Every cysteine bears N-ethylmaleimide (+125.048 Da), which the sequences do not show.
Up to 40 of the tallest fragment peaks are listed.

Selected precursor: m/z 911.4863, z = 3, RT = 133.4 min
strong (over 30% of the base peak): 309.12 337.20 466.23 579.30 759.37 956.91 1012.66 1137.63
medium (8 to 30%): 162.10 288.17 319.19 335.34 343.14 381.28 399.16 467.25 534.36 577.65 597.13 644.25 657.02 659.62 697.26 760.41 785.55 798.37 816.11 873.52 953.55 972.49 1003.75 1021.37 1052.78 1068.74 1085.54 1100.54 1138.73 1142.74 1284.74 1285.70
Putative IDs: {"[+42.0106]-FFELIQGTEIDIFSYKPTLLTSK": "40%"}
Observed mass: 2731.437 Da
Peaks accounted for: [(162.10, "a1"), (309.12, "a2"), (319.19, "b2-18"), (335.34, "y3"), (337.20, "b2"), (466.23, "b3"), (467.25, "b3 M+1"), (579.30, "b4"), (659.62, "b11-18^2+"), (759.37, "y7"), (760.41, "y7 M+1"), (798.37, "b13^2+"), (956.91, "y17^2+"), (1021.37, "y18^2+"), (1068.74, "y19-18^2+"), (1137.63, "y10"), (1138.73, "y10 M+1"), (1284.74, "y11"), (1285.70, "y11 M+1")]

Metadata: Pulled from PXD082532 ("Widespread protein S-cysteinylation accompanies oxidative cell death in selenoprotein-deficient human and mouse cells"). The study covers Homo sapiens and Mus musculus. The sample: extract: in-gel tryptic digest. Proteolysis: trypsin. The measurements used Orbitrap Fusion Lumos as the mass spectrometer and HCD for fragmentation. Fragments were measured at unit resolution, so match them within 0.5 m/z.